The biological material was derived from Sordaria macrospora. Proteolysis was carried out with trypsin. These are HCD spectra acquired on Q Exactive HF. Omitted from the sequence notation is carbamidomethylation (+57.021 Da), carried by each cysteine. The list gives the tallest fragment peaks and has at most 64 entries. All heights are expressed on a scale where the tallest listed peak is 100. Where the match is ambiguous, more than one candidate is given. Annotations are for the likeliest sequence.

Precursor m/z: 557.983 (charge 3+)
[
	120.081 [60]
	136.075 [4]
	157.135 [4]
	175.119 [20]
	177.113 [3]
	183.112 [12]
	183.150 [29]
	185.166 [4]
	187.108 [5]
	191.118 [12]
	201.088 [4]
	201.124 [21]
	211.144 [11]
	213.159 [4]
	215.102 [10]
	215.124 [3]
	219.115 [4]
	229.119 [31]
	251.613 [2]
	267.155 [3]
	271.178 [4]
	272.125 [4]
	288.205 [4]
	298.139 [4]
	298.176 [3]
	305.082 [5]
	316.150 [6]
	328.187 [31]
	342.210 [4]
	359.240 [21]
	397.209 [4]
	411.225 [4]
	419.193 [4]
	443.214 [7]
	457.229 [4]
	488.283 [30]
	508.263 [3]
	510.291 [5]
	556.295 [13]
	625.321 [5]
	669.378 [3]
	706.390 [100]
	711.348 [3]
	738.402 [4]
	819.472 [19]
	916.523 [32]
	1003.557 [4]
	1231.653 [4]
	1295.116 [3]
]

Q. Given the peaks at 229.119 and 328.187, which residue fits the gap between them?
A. A gap of 99.068 fits valine (V), residue mass 99.068.

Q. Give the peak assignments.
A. 175.119: y1, 288.205: y2, 359.240: y3, 488.283: y4, 706.390: y6, 819.472: y7, 916.523: y8, 1003.557: y9, 1231.653: y11, 229.119: b2, 328.187: b3, 556.295: b5, 669.378: b6, 271.178: y2-NH3, 342.210: y3-NH3, 738.402: b7-H2O, 201.124: a2, 183.150: internal PI-CO, 185.166: internal VL-CO, 187.108: internal DV-CO, 201.088: internal AE, 211.144: internal PI, 213.159: internal VL, 215.102: internal DV, 272.125: internal AEA, 298.139: internal DIS-H2O, 298.176: internal ISP, 316.150: internal DIS, 419.193: internal FAEA, 443.214: internal DVLD, 120.081: imm. F

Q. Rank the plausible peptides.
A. LDVLDISPIFAEAIR 99%

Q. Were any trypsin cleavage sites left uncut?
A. Zero.

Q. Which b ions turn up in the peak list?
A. b2, b3, b5 and b6.

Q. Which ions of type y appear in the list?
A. y1, y2, y3, y4, y6, y7, y8, y9 and y11.